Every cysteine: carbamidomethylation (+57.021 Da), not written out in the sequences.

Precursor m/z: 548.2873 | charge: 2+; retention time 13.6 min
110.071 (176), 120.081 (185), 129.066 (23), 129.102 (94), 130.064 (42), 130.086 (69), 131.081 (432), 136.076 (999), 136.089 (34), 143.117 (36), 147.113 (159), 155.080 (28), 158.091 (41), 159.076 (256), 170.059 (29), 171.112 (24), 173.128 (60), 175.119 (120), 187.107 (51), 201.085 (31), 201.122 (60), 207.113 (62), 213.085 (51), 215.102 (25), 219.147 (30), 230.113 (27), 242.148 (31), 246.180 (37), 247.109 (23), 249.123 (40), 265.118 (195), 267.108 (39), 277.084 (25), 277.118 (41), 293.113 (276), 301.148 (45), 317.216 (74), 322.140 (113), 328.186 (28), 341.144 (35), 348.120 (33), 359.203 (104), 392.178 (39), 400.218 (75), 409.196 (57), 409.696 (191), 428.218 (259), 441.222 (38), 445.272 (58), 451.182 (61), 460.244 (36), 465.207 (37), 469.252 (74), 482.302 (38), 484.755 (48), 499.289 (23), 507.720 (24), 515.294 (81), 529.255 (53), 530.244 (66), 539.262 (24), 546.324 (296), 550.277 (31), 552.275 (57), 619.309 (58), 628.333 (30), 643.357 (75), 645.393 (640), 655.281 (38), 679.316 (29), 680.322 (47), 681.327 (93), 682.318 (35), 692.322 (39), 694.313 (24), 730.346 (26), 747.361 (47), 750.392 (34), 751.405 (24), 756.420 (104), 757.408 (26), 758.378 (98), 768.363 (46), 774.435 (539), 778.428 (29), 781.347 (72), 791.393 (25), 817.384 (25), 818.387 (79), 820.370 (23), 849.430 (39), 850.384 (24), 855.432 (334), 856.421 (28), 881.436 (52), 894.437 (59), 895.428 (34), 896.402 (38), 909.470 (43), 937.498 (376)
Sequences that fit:
1) SAYEVTQAVK (confident)
Mods: none
Formula: C48H78N12O17
Calculated mass: 1094.5608 Da
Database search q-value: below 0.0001
Measured neutral mass: 1094.560 Da
Order not shown by the fragments: S1-A2
What each peak is: y1-H2O (129.102); y1-NH3 (130.086); a2 (131.081); imm Y (136.076); internal-AV-CO (143.117); y1 (147.113); b2 (159.076); internal-AV (171.112); internal-VT-CO (173.128); internal-VT (201.122); internal-TQ (230.113); y2 (246.180); internal-YE-CO (265.118); internal-YE (293.113); internal-TQA (301.148); y3 (317.216); b3 (322.140); internal-VTQA (400.218); y4 (445.272); b4 (451.182); y8-H2O 2+ (460.244); y8 2+ (469.252); y5 (546.324); y6 (645.393); y7-H2O (756.420); y7-NH3 (757.408); y7 (774.435); y8 (937.498)

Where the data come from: In terms of species, the sample is from Scophthalmus maximus. The sample: material: liver lipid droplets; time: 48 hours post-injection; treatment: PBS injection (control). Protein digestion was performed with trypsin. The instrument was Q Exactive HF, and the fragmentation method was HCD.